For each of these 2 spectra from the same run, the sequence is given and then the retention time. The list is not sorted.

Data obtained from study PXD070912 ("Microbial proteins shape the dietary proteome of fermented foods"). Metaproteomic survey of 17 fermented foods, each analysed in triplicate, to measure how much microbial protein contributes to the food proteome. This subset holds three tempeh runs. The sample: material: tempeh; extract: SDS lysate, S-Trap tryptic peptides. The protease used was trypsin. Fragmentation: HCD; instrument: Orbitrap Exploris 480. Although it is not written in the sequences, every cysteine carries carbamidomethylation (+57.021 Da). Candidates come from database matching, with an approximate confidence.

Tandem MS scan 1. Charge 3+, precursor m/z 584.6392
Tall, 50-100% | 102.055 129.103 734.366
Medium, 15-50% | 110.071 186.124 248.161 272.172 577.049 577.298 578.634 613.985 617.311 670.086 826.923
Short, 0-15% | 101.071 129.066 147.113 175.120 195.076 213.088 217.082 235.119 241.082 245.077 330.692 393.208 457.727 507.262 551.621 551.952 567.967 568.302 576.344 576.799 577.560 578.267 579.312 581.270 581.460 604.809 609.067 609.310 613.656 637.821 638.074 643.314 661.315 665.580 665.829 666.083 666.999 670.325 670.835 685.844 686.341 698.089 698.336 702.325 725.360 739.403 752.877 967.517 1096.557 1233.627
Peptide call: VGKPHHEEVYAKETK (confidence 99%)
Peak labels:
a2	129.103
y12++	734.366
immonium E	102.055
int(GK)	186.124
y14++	826.923
immonium H	110.071
y2	248.161
precursor-H2O+++	578.634
y10++	617.311
y6	739.403
y14+++ 13C	551.952
y1	147.113
b8++	457.727
y11++ 13C	686.341
int(PH)	235.119
y12-H2O++	725.360
b9++	507.262
b13++	752.877
y11++	685.844
y14+++	551.621
y10	1233.627
y5	576.344
y8	967.517
y9	1096.557
b7++	393.208
RT: 33.0 min

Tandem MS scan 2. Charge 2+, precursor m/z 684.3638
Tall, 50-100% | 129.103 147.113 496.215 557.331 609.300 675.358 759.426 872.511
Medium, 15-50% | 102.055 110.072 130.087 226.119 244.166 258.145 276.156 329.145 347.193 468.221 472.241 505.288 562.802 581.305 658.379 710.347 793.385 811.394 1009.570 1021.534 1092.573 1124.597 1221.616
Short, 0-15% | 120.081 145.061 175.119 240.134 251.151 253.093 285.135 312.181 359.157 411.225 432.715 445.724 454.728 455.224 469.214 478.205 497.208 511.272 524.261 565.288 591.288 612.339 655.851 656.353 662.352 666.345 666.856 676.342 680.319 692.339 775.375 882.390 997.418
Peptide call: GSVDHITTPLAEK (confidence 99%)
Peak labels:
y7	759.426
y1	147.113
y8	872.511
b6	609.300
y1-H2O	129.103
b5	496.215
y5	557.331
precursor-H2O++	675.358
y9++	505.288
y3	347.193
b8	811.394
y2	276.156
y2-H2O	258.145
a5	468.221
y10++	562.802
b8-H2O	793.385
immonium H	110.072
y1-NH3	130.087
b11	1092.573
a6	581.305
b10	1021.534
y9	1009.570
b12	1221.616
y6	658.379
immonium E	102.055
y10	1124.597
b3-H2O	226.119
b7	710.347
int(DH)	253.093
y11++	612.339
b9++	454.728
y12++ 13C	656.353
int(PLAE)	411.225
b9-H2O++	445.724
y12++	655.851
int(HI)	251.151
b7-H2O	692.339
b2	145.061
b6-H2O	591.288
b10++	511.272
b5-H2O	478.205
b4	359.157
RT: 65.5 min